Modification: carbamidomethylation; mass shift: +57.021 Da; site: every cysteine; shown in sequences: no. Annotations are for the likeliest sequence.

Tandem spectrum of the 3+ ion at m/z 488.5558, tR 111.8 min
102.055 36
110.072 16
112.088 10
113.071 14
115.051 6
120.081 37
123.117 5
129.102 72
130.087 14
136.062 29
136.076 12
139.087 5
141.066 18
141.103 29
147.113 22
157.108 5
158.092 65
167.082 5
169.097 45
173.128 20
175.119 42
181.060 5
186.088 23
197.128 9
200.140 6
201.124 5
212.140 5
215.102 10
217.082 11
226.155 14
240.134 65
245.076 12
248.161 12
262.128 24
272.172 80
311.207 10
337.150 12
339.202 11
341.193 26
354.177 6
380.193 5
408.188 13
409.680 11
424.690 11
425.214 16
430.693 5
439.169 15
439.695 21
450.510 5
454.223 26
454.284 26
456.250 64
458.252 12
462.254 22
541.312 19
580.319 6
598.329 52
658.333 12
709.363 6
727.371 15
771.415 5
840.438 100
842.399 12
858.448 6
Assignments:
175.119 y1+
272.172 y2+
439.169 y3+
186.088 b2+
354.177 b4+
425.214 b5+
157.108 y1-H2O+
341.193 y3-H3PO4+
541.312 y5-H3PO4+
598.329 y6-H3PO4+
727.371 y7-H3PO4+
842.399 y8-H3PO4+
337.150 b4-NH3+
408.188 b5-NH3+
158.092 a2+
240.134 APA internal
339.202 PAAV internal
102.055 Imm-E
112.088 Imm-R-NH3
Best match: NAPAAVDEGSIS(+79.97)PR
Probability correct: 0.99
PTMs: phosphorylation on S12 | Theoretical neutral mass: 1462.6453 Da | Error: +0.2 ppm | Cleavages seen: 6 of 13 | Protein: DNA excision repair protein ERCC-5 (ERCC5, P28715) | Protein's organism: Homo sapiens | Observed mass: 1462.646 Da | Order not shown by the fragments: N1-A2, P3-A4, V6-I11

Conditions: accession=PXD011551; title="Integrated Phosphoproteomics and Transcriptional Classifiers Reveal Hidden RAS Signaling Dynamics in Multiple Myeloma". The sample was prepared from Homo sapiens. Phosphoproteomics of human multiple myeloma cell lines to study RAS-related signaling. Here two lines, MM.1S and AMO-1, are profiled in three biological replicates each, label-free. Conditions of this sample: health: multiple myeloma; strain: AMO-1; extract: phosphopeptide enrichment (Fe3+-IMAC). Peptides were produced with trypsin as the protease. MS instrument: Q Exactive Plus | fragmentation: HCD.